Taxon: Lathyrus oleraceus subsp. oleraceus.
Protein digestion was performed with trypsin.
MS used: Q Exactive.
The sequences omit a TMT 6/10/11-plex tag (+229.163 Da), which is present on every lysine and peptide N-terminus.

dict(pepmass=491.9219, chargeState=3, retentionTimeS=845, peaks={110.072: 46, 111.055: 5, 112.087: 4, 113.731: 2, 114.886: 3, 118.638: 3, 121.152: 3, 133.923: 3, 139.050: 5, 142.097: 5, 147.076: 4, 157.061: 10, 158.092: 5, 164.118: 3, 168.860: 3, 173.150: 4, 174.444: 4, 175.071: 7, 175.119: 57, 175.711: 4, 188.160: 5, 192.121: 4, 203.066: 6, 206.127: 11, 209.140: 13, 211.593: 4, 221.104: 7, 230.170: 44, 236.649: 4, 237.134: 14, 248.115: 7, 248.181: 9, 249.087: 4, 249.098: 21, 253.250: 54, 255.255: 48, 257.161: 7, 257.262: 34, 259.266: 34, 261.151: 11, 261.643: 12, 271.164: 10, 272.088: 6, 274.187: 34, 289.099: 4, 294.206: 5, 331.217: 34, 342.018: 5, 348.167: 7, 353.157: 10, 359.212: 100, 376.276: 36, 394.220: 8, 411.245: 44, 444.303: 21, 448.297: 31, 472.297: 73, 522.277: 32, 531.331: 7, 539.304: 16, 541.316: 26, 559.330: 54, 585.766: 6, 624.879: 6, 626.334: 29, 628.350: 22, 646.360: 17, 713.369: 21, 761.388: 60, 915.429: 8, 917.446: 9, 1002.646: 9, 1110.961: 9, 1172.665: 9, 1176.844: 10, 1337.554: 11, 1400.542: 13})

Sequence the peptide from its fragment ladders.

Neutral precursor mass: 1472.744 Da, from m/z 491.9219 at charge 3+.

y series, C-terminal end first, starting from the mass of water plus a proton (19.018):
y1 175.119: +156.101 = R
y2 274.187: +99.068 = V
y3 411.245: +137.058 = H
y4 539.304: +128.059 = Q
y5 626.334: +87.030 = S
y6 713.369: +87.035 = S
y8 915.429: +202.060 = a gap that could be A + M, or C + V, or D + S
Delta mass, final y ion to intact peptide (MH+): 558.32 = a gap (residues unknown)

b fragments, read from the N-terminus, starting with one proton (1.007):
b1 359.212: +358.205 = E with the terminal +229.16
b2 472.297: +113.085 = L/I
b3 559.330: +87.033 = S
b4 646.360: +87.030 = S
b5 761.388: +115.028 = D

ELSSDSSQHVR is the matched peptide, and its calculated mass is 1472.742 Da. The masses do not tell L from I, so that choice is not read from the ladders.

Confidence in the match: very high, 99%
Fragment ions:
175.119 → y1
274.187 → y2
411.245 → y3
206.127 → y3²⁺
539.304 → y4
626.334 → y5
713.369 → y6
915.429 → y8
359.212 → b1
472.297 → b2
559.330 → b3
646.360 → b4
761.388 → b5
158.092 → y1-NH3
257.161 → y2-NH3
394.220 → y3-NH3
522.277 → y4-NH3
261.643 → y4-NH3²⁺
541.316 → b3-H2O
628.350 → b4-H2O
917.446 → b7-H2O
331.217 → a1
444.303 → a2
531.331 → a3
147.076 → internal SS-CO
157.061 → internal SS-H2O
175.071 → internal SS
203.066 → internal SD
209.140 → internal HV-CO
237.134 → internal HV
353.157 → internal SQH
110.072 → H immonium
112.087 → R-NH3 immonium
230.170 → tag ion